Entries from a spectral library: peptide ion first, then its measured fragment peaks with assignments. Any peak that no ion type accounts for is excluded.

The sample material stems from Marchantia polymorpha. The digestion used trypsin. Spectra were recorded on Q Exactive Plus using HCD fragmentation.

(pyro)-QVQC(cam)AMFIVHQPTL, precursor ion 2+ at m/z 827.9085
(101.071 27) imm(Q)
(110.071 10) imm(H)
(120.080 17) imm(F)
(133.043 6) imm(C(cam))
(183.111 13) a2
(199.107 9) PT internal
(211.107 15) b2
(228.133 7) VQ internal
(233.148 10) y2
(237.133 12) VH internal
(266.123 61) HQ internal
(289.095 5) QC(cam) internal
(311.170 5) a3
(330.201 27) y3
(339.164 74) b3
(350.217 9) IVH internal
(363.113 8) C(cam)AM internal
(365.191 35) VHQ internal
(440.251 13) y4-H2O
(458.259 13) y4
(478.275 24) IVHQ internal
(499.194 45) b4
(570.231 100) b5
(595.318 49) y5
(676.375 5) y6-H2O
(694.384 20) y6
(701.271 51) b6
(807.469 26) y7
(848.336 18) b7
(937.502 7) y8-NH3
(954.536 33) y8
(1085.575 27) y9
(1156.615 11) y10
(1316.643 12) y11
(1325.605 11) b11
Reliability: 0.99